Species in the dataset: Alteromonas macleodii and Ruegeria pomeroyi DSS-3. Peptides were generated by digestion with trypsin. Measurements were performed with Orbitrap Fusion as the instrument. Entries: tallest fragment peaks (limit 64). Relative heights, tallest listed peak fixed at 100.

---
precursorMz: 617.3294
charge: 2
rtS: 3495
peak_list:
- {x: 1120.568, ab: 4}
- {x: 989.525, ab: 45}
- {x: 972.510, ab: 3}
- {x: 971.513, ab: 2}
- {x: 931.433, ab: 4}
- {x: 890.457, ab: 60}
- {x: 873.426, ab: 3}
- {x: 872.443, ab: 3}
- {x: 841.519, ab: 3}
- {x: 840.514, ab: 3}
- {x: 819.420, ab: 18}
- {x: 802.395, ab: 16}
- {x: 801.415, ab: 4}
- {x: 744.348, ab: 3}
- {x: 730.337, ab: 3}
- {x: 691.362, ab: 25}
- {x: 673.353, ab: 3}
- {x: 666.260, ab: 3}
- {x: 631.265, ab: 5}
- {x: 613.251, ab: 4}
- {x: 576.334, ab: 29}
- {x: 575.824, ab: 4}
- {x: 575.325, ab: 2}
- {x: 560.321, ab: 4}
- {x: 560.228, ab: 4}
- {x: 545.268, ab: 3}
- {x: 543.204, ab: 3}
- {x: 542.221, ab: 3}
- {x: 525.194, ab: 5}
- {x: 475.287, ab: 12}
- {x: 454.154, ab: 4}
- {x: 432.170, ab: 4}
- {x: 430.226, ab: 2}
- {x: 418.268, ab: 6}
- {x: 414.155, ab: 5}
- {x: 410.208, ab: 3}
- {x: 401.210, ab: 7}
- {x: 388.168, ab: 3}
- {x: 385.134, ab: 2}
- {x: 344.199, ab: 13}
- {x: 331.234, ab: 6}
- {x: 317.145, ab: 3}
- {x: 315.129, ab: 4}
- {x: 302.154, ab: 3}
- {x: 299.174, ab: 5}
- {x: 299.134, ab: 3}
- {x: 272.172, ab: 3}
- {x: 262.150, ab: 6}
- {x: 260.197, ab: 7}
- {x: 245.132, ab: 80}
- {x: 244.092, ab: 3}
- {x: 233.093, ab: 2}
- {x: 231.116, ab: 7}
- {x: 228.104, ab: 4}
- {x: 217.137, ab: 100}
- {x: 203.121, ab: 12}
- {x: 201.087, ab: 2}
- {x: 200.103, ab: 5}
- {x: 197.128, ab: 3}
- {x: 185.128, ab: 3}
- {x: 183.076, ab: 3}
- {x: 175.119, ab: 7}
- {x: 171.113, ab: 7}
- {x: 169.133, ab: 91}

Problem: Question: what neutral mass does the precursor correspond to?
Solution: The neutral mass is 1232.644 Da, from (m/z − 1.00728) × 2.

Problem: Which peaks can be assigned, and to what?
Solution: 171.113 [internal VA], 185.128 [internal AI], 200.103 [internal AQ], 203.121 [internal MV-CO], 217.137 [a2], 231.116 [internal MV], 244.092 [internal QD], 245.132 [b2], 260.197 [y2], 299.174 [internal VAQ], 302.154 [internal MVA], 315.129 [internal AQD], 317.145 [internal TGSA], 331.234 [y3], 344.199 [b3], 401.210 [y8-H2O++], 418.268 [y4], 475.287 [y5], 576.334 [y6], 673.353 [y7-H2O], 691.362 [y7], 801.415 [y8-H2O], 802.395 [y8-NH3], 819.420 [y8], 872.443 [y9-H2O], 873.426 [y9-NH3], 890.457 [y9], 971.513 [y10-H2O], 972.510 [y10-H2O isotope], 989.525 [y10], 1120.568 [y11]

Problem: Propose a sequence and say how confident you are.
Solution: LMVAQDTGSAIK
Est. probability: 99%

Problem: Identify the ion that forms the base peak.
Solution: Ion: a2. m/z: 217.137. Corresponds to the first 2 residues (LM), charge 1+, minus CO.

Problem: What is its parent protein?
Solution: peptidoglycan lytic exotransglycosylase (SPO3885, Q5LLN7, Ruegeria pomeroyi), residues 290 to 301.

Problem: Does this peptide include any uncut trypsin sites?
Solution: No site was missed.

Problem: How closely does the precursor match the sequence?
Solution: m/z calculated: 617.3290. Resulting error: +0.6 ppm.